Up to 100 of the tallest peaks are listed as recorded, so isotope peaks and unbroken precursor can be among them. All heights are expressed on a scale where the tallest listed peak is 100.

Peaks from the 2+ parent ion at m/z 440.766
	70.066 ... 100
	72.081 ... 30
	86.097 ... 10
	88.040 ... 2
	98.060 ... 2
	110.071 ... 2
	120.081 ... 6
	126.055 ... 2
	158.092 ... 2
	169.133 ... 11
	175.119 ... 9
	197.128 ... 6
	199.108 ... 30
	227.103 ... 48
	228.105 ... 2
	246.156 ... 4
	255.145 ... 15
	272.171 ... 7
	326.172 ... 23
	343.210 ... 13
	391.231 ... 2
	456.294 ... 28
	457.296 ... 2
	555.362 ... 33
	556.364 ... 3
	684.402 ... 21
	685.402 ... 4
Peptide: VPEVLAPR (99%)
Modifications: none
Calculated monoisotopic mass: 879.5178 Da
Intensity explained: 96%
Neutral mass: 879.517 Da
Peaks accounted for: 175.119 y1 +R, 272.171 y2 +P, 343.210 y3 +A, 456.294 y4 +L, 555.362 y5 +V, 684.402 y6 +E, 391.231 y7++ +P, 197.128 b2 +VP, 326.172 b3 +E, 158.092 y1-NH3, 255.145 y2-NH3, 169.133 a2, 199.108 internal PE-CO, 227.103 internal PE, 70.066 P immonium, 72.081 V immonium, 86.097 L/I immonium, 228.105 internal PE 13C, 457.296 y4 13C, 556.364 y5 13C, 685.402 y6 13C

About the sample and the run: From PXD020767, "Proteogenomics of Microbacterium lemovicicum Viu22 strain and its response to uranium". Derived from Microbacterium sp. LEw-1055. Experimental condition: strain: Viu22. Digestion: trypsin. Spectrometer: Q Exactive HF.